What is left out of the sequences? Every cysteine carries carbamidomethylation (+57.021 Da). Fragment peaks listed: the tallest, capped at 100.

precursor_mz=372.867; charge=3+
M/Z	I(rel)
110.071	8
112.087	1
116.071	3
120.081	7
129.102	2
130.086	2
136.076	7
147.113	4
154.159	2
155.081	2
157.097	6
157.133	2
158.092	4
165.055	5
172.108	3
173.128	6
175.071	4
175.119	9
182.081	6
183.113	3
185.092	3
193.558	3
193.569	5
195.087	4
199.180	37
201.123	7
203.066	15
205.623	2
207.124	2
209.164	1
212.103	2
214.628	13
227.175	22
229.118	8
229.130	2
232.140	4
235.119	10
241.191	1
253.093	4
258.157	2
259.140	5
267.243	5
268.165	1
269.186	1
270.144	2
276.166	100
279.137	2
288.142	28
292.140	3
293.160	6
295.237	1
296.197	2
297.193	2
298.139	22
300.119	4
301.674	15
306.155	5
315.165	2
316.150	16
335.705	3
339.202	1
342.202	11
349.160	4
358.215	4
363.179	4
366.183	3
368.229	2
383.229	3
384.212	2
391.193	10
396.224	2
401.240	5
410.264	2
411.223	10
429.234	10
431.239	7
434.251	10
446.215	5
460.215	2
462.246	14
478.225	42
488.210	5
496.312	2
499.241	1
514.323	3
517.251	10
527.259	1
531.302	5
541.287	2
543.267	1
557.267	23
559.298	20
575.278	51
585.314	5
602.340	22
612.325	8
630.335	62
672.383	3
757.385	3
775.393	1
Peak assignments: 112.09 = imm. R-NH3 | 157.10 = internal-PS-CO | 158.09 = y1-NH3 | 173.13 = internal-SL-CO | 175.07 = internal-DS-CO | 175.12 = y1 | 183.11 = internal-SL-H2O | 185.09 = internal-PS | 199.18 = a2 | 201.12 = internal-SL | 203.07 = internal-DS | 209.16 = b2-H2O | 227.18 = b2 | 229.12 = internal-LD | 258.16 = y2-H2O | 259.14 = y2-NH3 | 276.17 = y2 | 279.14 = y5-H2O++ | 288.14 = y5++ | 298.14 = internal-LDS-H2O | 300.12 = internal-PSD | 316.15 = internal-LDS | 342.20 = b3 | 391.19 = y3 | 401.24 = a4 | 411.22 = b4-H2O | 429.23 = b4 | 460.22 = y4-H2O | 478.23 = y4 | 557.27 = y5-H2O | 575.28 = y5 | 757.39 = y7-H2O | 775.39 = y7
Top hit: LLDSLPSDTR [confident, 99%]
Cleavages seen: 8 of 9 | Protein: Plasma protease C1 inhibitor (SERPING1, P05155) | Protein positions: 277-286 | Measured neutral mass: 1115.579 Da | Order taken from the database: none

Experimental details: Sampled organism(s): Homo sapiens. The sample: extract: depleted plasma, basic reversed-phase peptide fraction; fraction: 7. The proteins underwent trypsin digestion. Note that fragmentation was by HCD.